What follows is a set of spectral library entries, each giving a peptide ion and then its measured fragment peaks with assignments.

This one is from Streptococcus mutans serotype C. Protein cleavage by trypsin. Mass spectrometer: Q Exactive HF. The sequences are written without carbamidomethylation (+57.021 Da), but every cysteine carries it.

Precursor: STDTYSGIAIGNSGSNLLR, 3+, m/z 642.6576
<peaks>
136.075=54 [imm(Y)]
143.081=6
143.117=5 [int(GI-CO)]
145.060=6 [int(SG)]
157.133=6
159.112=17
161.092=7 [a2]
171.076=6 [b2-H2O]
171.112=3 [int(GI)]
172.071=4 [int(GN)]
173.055=5
175.119=17 [y1]
185.163=4
189.087=11 [b2]
199.180=17
217.082=4 [int(TD)]
217.136=4
242.148=4 [int(GIA)]
249.160=5
258.142=5 [int(SGI)]
259.102=4 [int(GNS)]
286.101=4 [b3-H2O]
288.202=13 [y2]
329.179=5 [int(SGIA)]
340.203=4
387.143=4
393.216=4
439.263=5
464.920=4
482.242=4
515.328=6 [y4]
557.302=4
602.361=12 [y5]
659.386=36 [y6]
694.266=5 [b7-H2O]
717.387=7
734.353=5
746.417=29 [y7]
807.345=4 [b8-H2O]
843.416=5
860.459=27 [y8]
861.449=6
868.416=4
899.457=6 [y9-H2O]
900.449=36 [y9-NH3]
917.478=100 [y9]
1013.536=6 [y10-NH3]
1030.550=18 [y10]
1101.582=17
1158.520=4
</peaks>
ID confidence: 99%